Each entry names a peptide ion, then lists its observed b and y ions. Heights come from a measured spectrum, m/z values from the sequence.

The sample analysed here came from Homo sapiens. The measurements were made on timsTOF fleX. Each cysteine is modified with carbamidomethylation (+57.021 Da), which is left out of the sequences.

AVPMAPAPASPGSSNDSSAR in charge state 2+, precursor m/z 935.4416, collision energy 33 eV
470.243[10000] <b5>
893.455[5142] <b10>
977.428[5703] <y10>
1135.497[1963] <y12>
1232.550[841] <y13>
1335.636[6543] <b15>
1400.640[5513] <y15>

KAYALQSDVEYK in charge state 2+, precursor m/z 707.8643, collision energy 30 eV
363.203[6631] <b3>
439.219[4783] <y3>
538.287[2935] <y4>
547.324[10000] <b5>
653.314[7720] <y5>
675.382[2610] <b6>
868.405[3696] <y7>
877.441[5762] <b8>
976.510[7500] <b9>
981.489[4238] <y8>
1052.526[6411] <y9>
1105.552[4565] <b10>
1215.589[2174] <y10>
1286.626[5327] <y11>

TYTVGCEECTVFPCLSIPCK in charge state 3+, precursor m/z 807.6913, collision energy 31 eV
265.118[3718] <b2>
366.166[3462] <b3>
404.196[6538] <y3>
465.234[2563] <b4>
487.744[10000] <y8 2+>
517.280[3911] <y4>
522.256[4102] <b5>
561.278[4551] <y9 2+>
604.312[3525] <y5>
682.286[2949] <b6>
717.396[2693] <y6>
811.329[3333] <b7>
877.427[3589] <y7>
940.372[1282] <b8>
974.480[5576] <y8>
1078.978[5127] <y18 2+>
1100.402[2629] <b9>
1121.548[5576] <y9>
1201.450[1603] <b10>
1300.518[3013] <b11>
1447.587[2693] <b12>

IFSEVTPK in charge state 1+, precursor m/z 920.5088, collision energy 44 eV
345.213[10000] <y3>
444.282[8379] <y4>
477.234[6621] <b4>
573.324[6890] <y5>
576.303[9326] <b5>
660.356[8784] <y6>
677.350[5542] <b6>
774.403[4595] <b7>

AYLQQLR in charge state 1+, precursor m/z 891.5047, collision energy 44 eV
348.192[10000] <b3>
416.262[5542] <y3>
544.320[2837] <y4>
604.309[2837] <b5>
717.393[5947] <b6>
820.468[3242] <y6>